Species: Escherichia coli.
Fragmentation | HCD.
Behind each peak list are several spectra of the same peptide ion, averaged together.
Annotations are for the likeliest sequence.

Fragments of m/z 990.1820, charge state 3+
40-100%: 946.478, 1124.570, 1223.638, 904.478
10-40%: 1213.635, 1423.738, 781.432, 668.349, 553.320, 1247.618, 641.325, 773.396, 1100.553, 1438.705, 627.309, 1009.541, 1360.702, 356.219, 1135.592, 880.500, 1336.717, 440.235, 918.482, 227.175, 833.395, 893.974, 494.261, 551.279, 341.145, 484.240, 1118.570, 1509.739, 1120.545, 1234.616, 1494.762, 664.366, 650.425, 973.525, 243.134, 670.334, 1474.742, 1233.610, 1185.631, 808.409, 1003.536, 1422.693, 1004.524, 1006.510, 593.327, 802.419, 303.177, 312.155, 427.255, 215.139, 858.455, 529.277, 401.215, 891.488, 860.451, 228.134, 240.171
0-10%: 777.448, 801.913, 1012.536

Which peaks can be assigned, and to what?
y2: 303.18
y4: 553.32
y5: 668.35
y6: 781.43
y7: 880.50
y8: 1009.54
y9: 1124.57
y10: 1223.64
y11: 1336.72
b3: 440.24
b5: 670.33
b6: 833.40
b7: 946.48
b9: 1100.55
b10: 1213.64
b11: 1360.70
b12: 1474.74
b13²⁺: 773.40
a7: 918.48
a10: 1185.63
int. PGIFN: 529.28

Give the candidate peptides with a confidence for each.
1. RWPTEYLPGIFNASLVDEVLDIHQR (confidence 0.99)

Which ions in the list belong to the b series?
b3, b5, b6, b7, b9, b10, b11, b12 and b13.

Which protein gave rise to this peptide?
Cysteine synthase B (cysM, P16703), residues 211 to 235.

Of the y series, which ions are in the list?
y2, y4, y5, y6, y7, y8, y9, y10 and y11.